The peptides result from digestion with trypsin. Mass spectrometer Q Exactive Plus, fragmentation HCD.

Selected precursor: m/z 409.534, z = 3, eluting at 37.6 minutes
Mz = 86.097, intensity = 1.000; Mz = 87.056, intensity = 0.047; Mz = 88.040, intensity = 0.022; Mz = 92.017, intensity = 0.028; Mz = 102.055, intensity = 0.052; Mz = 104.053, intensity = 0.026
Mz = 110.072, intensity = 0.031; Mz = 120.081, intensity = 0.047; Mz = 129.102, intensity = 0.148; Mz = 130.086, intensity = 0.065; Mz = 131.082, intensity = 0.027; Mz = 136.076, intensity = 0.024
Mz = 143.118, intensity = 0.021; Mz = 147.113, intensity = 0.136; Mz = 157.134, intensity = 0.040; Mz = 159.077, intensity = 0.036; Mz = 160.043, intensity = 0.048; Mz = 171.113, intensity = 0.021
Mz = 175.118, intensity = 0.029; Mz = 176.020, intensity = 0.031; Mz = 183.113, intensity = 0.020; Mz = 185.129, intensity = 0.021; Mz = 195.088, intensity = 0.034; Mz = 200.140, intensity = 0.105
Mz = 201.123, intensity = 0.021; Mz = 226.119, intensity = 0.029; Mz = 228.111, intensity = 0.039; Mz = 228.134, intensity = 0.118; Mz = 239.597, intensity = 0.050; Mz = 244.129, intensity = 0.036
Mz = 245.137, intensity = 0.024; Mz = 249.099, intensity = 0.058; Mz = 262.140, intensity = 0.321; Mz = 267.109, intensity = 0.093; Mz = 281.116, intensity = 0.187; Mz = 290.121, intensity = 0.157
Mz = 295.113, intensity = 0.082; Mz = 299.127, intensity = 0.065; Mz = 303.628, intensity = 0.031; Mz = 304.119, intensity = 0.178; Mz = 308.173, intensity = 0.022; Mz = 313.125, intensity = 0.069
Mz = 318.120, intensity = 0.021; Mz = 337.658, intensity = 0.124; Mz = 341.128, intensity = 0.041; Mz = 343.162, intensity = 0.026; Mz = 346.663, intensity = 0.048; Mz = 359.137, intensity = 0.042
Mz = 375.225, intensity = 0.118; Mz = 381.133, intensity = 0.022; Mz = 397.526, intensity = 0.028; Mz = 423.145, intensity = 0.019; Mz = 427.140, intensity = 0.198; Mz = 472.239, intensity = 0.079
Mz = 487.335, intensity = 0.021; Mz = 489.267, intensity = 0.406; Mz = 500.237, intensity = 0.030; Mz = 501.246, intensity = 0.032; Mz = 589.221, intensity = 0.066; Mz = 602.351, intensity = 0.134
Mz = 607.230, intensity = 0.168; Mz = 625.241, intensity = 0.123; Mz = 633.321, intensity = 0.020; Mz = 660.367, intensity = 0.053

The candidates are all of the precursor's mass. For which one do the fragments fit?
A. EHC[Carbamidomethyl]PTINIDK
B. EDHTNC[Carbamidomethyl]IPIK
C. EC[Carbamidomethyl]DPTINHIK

Candidate A.

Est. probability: 99%
Interpreted peaks: 147.113 y1, 262.140 y2, 375.225 y3, 489.267 y4, 245.137 y4^2, 602.351 y5, 267.109 b2, 427.140 b3, 625.241 b5, 313.125 b5^2, 129.102 y1-H2O, 130.086 y1-NH3, 244.129 y2-H2O, 472.239 y4-NH3, 249.099 b2-H2O, 607.230 b5-H2O, 304.119 b5-H2O^2, 102.055 a1, 200.140 internal-IN-CO, 228.134 internal-IN, 341.128 internal-C[Carbamidomethyl]PT-H2O, 343.162 internal-NID, 359.137 internal-C[Carbamidomethyl]PT, 86.097 imm(L/I), 87.056 imm(N), 88.040 imm(D), 110.072 imm(H)